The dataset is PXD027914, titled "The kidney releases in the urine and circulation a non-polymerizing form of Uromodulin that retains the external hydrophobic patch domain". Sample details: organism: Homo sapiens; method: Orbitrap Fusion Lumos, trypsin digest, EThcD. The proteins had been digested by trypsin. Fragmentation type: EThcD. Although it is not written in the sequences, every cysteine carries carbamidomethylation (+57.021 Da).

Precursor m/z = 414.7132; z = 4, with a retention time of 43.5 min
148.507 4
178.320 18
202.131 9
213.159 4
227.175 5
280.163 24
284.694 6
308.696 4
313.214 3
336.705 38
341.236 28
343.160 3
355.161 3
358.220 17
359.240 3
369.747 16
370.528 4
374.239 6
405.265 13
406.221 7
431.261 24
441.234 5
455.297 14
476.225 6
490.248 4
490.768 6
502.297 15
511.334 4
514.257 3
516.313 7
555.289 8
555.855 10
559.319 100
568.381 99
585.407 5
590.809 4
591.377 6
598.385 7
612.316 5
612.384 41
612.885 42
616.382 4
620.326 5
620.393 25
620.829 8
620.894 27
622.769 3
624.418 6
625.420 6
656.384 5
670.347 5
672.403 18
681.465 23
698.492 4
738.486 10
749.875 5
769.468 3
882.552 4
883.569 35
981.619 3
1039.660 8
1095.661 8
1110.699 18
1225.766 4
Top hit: YHAGNKLPVEAWDR
Chance of being right: 90%
Not ruled out: none found
Chemical formula: C75H110N22O21 | Theoretical neutral mass: 1654.8216 Da | Precursor error: +1.3 ppm | Backbone bonds with an ion: 6 of 13 | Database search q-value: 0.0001 | Measured neutral mass: 1654.824 Da
Peak assignments:
* 555.289 = b10++
* 490.768 = b9++
* 476.225 = y3
* 749.875 = c13++
* 670.347 = z12++
* 441.234 = b8++
* 590.809 = b11++
* 370.528 = b10+++
Likely interfering peptide: KNVLIIGAGGVAK/3 at m/z 413.93, with y4 374.239, y5 431.261, b4 455.297, y6 502.297, y7 559.319, b5 568.381, y8 672.403, b6 681.465, b7 738.486